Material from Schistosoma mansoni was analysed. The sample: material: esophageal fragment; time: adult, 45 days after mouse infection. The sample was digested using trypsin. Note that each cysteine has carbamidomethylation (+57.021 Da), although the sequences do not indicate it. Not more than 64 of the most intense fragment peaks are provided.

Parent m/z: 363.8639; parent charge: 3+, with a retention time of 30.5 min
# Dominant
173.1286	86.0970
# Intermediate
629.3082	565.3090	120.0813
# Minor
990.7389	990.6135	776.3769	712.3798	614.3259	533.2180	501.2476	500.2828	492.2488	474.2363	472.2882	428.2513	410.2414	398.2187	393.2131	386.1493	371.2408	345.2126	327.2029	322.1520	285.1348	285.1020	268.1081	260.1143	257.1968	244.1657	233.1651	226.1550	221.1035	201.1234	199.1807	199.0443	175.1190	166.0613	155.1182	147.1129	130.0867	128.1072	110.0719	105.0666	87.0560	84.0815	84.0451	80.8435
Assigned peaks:
| m/z | ion |
|---|---|
| 147.1129 | y1 |
| 244.1657 | y2 |
| 345.2126 | y3 |
| 492.2488 | y4 |
| 629.3082 | y5 |
| 776.3769 | y6 |
| 201.1234 | b2 |
| 130.0867 | y1-NH3 |
| 226.1550 | y2-H2O |
| 327.2029 | y3-H2O |
| 428.2513 | y4-CH4SO |
| 474.2363 | y4-H2O |
| 565.3090 | y5-CH4SO |
| 712.3798 | y6-CH4SO |
| 173.1286 | a2 |
| 285.1020 | int. HM[Oxidation] |
| 285.1348 | int. FH |
| 386.1493 | int. HM[Oxidation]T |
| 398.2187 | int. IFH |
| 533.2180 | int. FHM[Oxidation]T |
| 84.0815 | imm(K-NH3) |
| 86.0970 | imm(L/I) |
| 110.0719 | imm(H) |
| 120.0813 | imm(F) |
Rank 1: SIIFHM[Oxidation]TPK
ID confidence: 99%
Other candidates: none found
Molecular formula: C50H80N12O13S
Share of listed intensity explained: 80%
Cleavages seen: 7 of 8
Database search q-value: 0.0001
Source protein: Putative profilin splice variant 4 (PFN1, G4VTE3)
Precursor neutral mass: 1088.570 Da